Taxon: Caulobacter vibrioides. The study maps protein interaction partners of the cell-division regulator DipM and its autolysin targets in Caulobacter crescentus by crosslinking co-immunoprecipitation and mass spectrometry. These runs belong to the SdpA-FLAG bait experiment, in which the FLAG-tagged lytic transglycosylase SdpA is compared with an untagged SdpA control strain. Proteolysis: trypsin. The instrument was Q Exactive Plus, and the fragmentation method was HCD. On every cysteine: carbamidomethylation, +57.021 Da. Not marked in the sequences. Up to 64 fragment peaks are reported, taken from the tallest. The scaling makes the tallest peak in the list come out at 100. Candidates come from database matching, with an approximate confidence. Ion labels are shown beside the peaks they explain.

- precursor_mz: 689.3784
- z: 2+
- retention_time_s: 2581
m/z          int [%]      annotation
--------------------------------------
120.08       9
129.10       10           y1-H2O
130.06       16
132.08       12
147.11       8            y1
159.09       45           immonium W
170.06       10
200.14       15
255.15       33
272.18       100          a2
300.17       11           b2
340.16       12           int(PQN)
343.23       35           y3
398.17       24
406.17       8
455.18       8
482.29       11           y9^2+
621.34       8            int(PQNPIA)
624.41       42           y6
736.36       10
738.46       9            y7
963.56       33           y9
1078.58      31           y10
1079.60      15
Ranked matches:
  WIDPQNPIAPVK | 0.99
Modifications: none; Theoretical neutral mass: 1376.7452 Da; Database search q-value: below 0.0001; Protein: Acyl-CoA thioesterase 2 (CCNA_03764, A0A0H3CDZ4); Location: 160-171; Protein's organism: Caulobacter vibrioides; Observed mass: 1376.742 Da